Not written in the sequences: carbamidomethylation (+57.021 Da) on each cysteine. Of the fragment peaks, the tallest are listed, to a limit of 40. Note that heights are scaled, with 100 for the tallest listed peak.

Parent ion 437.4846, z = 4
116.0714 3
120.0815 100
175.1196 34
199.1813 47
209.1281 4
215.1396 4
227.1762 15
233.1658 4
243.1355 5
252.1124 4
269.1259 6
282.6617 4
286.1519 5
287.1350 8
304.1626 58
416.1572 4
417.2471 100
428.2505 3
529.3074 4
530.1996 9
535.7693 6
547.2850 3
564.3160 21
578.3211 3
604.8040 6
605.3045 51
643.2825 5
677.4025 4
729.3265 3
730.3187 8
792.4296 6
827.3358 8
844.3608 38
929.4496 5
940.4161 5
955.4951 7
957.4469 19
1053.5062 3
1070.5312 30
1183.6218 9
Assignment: LINSINHYDLFIER (confidence 0.99)
Mods: none
Intensity explained: 73%
Bonds covered: 8 of 13
Protein match: Cytosolic 5'-nucleotidase 1A (NT5C1A, Q9BXI3)
Location: 137-150
Observed mass: 1745.909 Da
Residues whose order the peaks leave open: N3-S4, I5-Y8
Peak labels:
116.0714 3 unknown
120.0815 100 Imm-F
175.1196 34 y1
199.1813 47 a2
209.1281 4 y3^2
215.1396 4 int IE-CO
227.1762 15 b2
233.1658 4 unknown
243.1355 5 int IE
252.1124 4 int NH
269.1259 6 unknown
282.6617 4 y4^2
286.1519 5 y2-H2O
287.1350 8 y2-NH3
304.1626 58 y2
416.1572 4 int HYD
417.2471 100 y3
428.2505 3 b4
529.3074 4 unknown
530.1996 9 int NHYD
535.7693 6 b9^2
547.2850 3 y4-NH3
564.3160 21 y4
578.3211 3 unknown
604.8040 6 unknown
605.3045 51 unknown
643.2825 5 unknown
677.4025 4 y5
729.3265 3 unknown
730.3187 8 unknown
792.4296 6 unknown
827.3358 8 unknown
844.3608 38 unknown
929.4496 5 unknown
940.4161 5 unknown
955.4951 7 b8
957.4469 19 unknown
1053.5062 3 b9-NH3
1070.5312 30 b9
1183.6218 9 b10

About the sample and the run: The biological source of the sample is Homo sapiens. Protease used: trypsin. Precursor fragmentation: HCD.